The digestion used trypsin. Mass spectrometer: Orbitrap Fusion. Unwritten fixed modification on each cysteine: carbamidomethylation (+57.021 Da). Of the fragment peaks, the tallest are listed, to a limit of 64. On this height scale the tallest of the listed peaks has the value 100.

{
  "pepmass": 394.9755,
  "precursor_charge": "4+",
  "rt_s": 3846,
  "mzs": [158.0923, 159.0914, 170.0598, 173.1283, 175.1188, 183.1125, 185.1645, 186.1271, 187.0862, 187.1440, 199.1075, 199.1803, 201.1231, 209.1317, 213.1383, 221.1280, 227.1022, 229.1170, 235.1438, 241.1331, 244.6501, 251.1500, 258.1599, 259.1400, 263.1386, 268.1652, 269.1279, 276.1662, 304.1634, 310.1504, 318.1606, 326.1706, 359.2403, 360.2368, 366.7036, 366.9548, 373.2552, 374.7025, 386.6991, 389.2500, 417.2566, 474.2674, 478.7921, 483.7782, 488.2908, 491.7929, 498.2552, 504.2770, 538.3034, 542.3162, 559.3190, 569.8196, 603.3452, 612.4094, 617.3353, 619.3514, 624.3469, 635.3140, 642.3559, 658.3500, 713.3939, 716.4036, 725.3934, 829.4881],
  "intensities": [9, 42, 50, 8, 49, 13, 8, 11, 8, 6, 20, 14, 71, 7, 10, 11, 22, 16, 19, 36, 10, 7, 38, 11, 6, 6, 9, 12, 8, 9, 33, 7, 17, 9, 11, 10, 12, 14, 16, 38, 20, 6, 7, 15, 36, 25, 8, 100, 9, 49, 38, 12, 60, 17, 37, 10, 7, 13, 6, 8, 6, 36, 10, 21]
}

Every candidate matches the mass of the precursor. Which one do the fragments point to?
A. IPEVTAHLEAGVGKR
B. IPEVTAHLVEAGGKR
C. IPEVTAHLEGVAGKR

B, IPEVTAHLVEAGGKR. Matched b and y ions by option: 8 for A, 13 for B and 8 for C.

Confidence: very strong
Interpreted peaks:
- 158.0923: y1-NH3
- 175.1188: y1
- 209.1317: y4++
- 244.6501: y5++
- 310.1504: TAH internal
- 326.1706: PEV internal
- 360.2368: y3
- 366.7036: y14++++
- 366.9548: y14++++ 13C
- 374.7025: b7++
- 417.2566: y4
- 483.7782: y9++
- 488.2908: y5
- 498.2552: PEVTA internal
- 569.8196: y11++
- 617.3353: y6
- 619.3514: y12++
- 635.3140: PEVTAH internal
- 716.4036: y7
- 829.4881: y8